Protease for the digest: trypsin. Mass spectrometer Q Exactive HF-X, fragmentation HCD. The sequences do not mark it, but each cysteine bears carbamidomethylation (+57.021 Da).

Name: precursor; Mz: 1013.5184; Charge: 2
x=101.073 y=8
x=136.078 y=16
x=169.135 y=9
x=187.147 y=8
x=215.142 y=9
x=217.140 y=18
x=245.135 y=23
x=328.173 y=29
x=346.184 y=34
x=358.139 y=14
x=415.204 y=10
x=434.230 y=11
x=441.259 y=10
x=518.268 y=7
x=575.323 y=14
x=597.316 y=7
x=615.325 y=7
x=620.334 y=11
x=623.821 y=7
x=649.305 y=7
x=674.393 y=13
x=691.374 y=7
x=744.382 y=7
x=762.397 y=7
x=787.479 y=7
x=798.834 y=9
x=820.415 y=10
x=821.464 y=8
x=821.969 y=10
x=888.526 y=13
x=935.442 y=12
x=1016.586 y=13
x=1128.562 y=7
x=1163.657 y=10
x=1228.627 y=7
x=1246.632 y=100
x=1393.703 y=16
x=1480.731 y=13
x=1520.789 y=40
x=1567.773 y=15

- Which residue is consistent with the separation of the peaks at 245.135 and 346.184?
  With a residue mass of 101.048, threonine (T) matches the gap of 101.049.

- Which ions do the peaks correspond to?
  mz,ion
434.23,y4+
620.33,y6+ +SV
691.37,y7+ +A
820.42,y8+ +E
935.44,y9+ +D
1246.63,y12+ +PTL
623.82,y12++
1393.70,y13+ +F
1480.73,y14+ +S
1567.77,y15+ +S
245.14,b2+ +IM
346.18,b3+ +T
1228.63,y12-H2O+
328.17,b3-H2O+
441.26,b4-H2O+
615.33,b6-H2O+
762.40,b7-H2O+
217.14,a2+
187.15,internal TI-CO
215.14,internal TI

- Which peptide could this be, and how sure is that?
  IMTISSFPTLDEASVDATK
How sure: secure

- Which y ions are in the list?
  y4, y6, y7, y8, y9, y12, y13, y14 and y15.

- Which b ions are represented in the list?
  b2 and b3.

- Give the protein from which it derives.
  Acetamidase/formamidase family protein (RAK27_07005, A0AAW9JT11, Carnobacterium maltaromaticum), residues 226 to 244.

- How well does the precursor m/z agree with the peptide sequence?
  The m/z should be 1013.5061 in theory, so the error is +12.1 ppm.